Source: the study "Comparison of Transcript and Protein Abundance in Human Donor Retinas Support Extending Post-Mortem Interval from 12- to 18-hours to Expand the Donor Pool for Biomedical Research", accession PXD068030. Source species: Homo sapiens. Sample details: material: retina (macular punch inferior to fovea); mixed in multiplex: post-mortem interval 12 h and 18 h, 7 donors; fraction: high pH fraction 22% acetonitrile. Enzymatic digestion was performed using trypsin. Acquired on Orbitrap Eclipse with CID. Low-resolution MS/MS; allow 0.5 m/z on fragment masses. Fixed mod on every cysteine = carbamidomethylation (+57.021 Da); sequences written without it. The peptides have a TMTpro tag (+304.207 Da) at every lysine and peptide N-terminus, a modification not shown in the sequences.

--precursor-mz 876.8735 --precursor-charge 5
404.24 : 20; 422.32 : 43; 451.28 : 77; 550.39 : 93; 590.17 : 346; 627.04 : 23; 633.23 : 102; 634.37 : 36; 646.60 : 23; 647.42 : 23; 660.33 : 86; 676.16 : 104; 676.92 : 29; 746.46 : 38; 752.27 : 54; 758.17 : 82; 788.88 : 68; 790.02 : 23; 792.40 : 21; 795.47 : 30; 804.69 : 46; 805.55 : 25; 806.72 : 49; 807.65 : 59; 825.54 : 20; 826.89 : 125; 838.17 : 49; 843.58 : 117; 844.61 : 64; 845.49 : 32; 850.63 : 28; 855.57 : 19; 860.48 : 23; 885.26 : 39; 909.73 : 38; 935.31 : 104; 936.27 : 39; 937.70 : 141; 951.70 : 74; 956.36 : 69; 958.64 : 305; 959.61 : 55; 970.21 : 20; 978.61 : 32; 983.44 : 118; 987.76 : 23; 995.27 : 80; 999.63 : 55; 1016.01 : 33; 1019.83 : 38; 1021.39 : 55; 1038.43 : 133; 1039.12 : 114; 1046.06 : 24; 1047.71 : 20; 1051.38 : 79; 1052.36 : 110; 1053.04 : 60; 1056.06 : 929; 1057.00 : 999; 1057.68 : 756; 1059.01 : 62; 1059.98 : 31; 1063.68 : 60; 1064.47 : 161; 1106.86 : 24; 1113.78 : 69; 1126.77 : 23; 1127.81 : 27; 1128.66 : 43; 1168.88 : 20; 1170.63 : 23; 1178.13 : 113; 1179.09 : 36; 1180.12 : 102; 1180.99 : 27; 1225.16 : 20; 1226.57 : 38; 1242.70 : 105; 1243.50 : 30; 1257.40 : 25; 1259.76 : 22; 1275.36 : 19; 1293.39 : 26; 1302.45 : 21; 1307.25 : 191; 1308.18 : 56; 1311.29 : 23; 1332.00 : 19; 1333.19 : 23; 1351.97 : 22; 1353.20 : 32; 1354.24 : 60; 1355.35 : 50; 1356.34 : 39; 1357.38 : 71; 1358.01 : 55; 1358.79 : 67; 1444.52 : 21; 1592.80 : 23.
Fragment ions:
451.28: y1
550.39: y2
746.46: y4
843.58: y5
758.17: y9 2+
1127.81: y15 2+
404.24: b1
792.40: b5
660.33: b9 2+
935.31: b13 2+
1178.13: b17 2+
1242.70: b18 2+
1307.25: b19 2+
1180.12: b25 3+
1064.47: y22 3+ or b15 2+
844.61: y5 iso1
Top hit: VTEGTIREEQEYEEEVEEEPRPAAKPPVVK (0.99)
Elemental formula: C174[13C]21H314N42[15N]6O64 | Calculated monoisotopic mass: 4379.3318 Da | Mass error: -0.2 ppm | Share of listed intensity explained: 17% | Bonds covered: 13 of 29 | Precursor neutral mass: 4379.331 Da | Order not fixed by the main ion series: T2-T5, I6-E9, Q10-E13, V16-E17, P20-R21, P22-K25, P27-V28